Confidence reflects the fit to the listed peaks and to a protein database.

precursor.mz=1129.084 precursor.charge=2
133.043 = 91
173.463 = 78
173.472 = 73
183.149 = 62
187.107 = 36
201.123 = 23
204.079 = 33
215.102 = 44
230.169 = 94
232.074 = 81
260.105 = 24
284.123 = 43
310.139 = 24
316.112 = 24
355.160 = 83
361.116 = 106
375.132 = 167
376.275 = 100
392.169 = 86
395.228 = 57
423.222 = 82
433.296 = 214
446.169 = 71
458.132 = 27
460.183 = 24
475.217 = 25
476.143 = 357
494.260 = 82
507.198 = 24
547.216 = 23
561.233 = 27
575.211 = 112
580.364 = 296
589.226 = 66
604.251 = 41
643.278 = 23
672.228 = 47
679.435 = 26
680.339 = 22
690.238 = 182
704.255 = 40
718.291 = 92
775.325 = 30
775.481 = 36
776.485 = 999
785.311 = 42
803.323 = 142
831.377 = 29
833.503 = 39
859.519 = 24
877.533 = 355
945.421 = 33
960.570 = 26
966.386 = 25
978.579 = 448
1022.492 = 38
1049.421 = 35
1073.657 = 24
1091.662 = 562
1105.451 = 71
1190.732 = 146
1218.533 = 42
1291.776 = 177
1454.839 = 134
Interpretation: DVC(cam)AEDIYTVLTTPVFGK(tmt) (prob. 0.99)
Modified residues: carbamidomethylation on C3 and a TMT 6/10/11-plex tag on K18 | Protein: Uncharacterized protein (CTHT_0058120, G0SCR1) | Species: Chaetomium thermophilum | Measured neutral mass: 2256.153 Da | Order taken from the database: D1-V2
Assignments: {"376.275": "y1", "433.296": "y2", "580.364": "y3", "679.435": "y4", "776.485": "y5", "877.533": "y6", "978.579": "y7", "1091.662": "y8", "1190.732": "y9", "1291.776": "y10", "1454.839": "y11", "215.102": "b2", "375.132": "b3", "446.169": "b4", "575.211": "b5", "690.238": "b6", "803.323": "b7", "966.386": "b8", "859.519": "y6-18", "960.570": "y7-18", "1073.657": "y8-18", "672.228": "b6-18", "785.311": "b7-18", "1049.421": "b9-18", "187.107": "a2", "547.216": "a5", "775.325": "a7", "201.123": "internal TV", "204.079": "internal C(cam)A-28", "232.074": "internal C(cam)A", "260.105": "internal VC(cam)", "316.112": "internal AED", "361.116": "internal C(cam)AE", "460.183": "internal VC(cam)AE", "476.143": "internal C(cam)AED", "133.043": "immonium C(cam)", "230.169": "tag ion"}

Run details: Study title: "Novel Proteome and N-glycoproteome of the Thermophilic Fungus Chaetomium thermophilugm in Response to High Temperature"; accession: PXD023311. The sample originates from Thermochaetoides thermophila. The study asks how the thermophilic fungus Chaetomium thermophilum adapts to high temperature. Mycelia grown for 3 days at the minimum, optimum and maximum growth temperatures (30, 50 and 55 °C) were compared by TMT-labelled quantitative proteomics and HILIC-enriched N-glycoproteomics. Sample details: strain: CGMCC 3.17990; material: mycelium; medium: CCM medium; time: 3 days growth; temperature: 30, 50 and 55 °C mixed in one TMT set; fraction: 3. Digestion: trypsin. How were the spectra acquired? On Q Exactive Plus, using HCD.